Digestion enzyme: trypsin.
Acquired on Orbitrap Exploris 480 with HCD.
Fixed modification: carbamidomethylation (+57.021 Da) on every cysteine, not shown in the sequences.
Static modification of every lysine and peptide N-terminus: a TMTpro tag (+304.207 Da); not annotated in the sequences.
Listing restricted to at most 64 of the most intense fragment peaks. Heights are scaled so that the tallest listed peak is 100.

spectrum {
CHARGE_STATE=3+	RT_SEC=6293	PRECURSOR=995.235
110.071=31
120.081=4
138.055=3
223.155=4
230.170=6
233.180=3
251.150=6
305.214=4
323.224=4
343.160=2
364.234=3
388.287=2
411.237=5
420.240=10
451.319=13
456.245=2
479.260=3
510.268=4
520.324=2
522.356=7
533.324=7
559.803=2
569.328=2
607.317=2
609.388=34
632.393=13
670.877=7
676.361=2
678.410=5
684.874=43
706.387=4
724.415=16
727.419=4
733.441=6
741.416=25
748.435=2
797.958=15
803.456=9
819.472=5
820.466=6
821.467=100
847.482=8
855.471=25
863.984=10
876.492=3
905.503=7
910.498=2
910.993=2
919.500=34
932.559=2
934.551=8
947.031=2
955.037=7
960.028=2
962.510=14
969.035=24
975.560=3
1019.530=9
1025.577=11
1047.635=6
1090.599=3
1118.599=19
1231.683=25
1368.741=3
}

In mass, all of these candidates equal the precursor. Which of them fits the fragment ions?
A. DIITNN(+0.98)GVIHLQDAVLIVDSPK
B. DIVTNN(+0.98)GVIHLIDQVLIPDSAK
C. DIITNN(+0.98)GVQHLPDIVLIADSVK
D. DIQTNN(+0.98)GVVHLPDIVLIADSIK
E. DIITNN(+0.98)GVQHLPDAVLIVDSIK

B
Matched b and y fragment ions: 6 for A, 25 for B, 3 for C, 4 for D and 3 for E.

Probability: 99%
Peak identities: y1 451.319; y2 522.356; y3 609.388; y4 724.415; y5 821.467; y5++ 411.237; y6 934.551; y7 1047.635; b1 420.240; b2 533.324; b3 632.393; b4 733.441; b5 847.482; b6 962.510; b7 1019.530; b8 1118.599; b9 1231.683; b10 1368.741; b10++ 684.874; b11++ 741.416; b12++ 797.958; b13++ 855.471; b14++ 919.500; b15++ 969.035; b16++ 1025.577; y5-H2O 803.456; b10-NH3++ 676.361; b14-H2O++ 910.498; b14-NH3++ 910.993; b15-H2O++ 960.028; a8 1090.599; internal IH-CO 223.155; internal IH 251.150; internal DQV 343.160; internal IHL 364.234; internal IDQV 456.245; internal HLID 479.260; Imm-H 110.071; cleaved tag 305.214